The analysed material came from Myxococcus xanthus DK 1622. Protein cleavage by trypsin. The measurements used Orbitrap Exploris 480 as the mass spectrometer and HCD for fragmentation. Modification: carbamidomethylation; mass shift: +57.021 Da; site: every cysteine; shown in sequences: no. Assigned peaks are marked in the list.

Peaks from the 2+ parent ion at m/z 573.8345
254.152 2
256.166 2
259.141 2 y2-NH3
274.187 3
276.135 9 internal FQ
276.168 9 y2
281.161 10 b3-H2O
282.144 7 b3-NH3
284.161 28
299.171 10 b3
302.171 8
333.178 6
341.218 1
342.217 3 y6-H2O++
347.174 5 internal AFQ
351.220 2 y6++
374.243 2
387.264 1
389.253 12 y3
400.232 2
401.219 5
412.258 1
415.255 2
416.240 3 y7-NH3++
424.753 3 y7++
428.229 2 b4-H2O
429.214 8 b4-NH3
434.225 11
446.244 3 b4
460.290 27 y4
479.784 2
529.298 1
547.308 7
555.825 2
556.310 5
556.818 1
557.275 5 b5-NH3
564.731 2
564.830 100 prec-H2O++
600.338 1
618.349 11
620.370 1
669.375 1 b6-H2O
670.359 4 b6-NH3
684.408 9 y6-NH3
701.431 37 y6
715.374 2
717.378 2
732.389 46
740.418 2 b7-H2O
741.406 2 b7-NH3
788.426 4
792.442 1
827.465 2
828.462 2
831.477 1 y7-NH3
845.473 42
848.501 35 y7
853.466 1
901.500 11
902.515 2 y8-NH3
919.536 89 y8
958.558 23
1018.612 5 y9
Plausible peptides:
#1 QVAFQLAITR | 0.99
Molecular formula: C52H87N15O14 | Precursor mass error: -1.1 ppm | Backbone bonds with an ion: 7 of 9
Another precursor seems to contribute: STLLNALTGEK, charge 2, m/z 573.82; its peaks: b3 302.17 | y3 333.18 | b4 415.26 | y4 434.23 | b5 529.30 | y5 547.31 | b6 600.34 | y6 618.35 | y7 732.39 | y8 845.47 | y9 958.56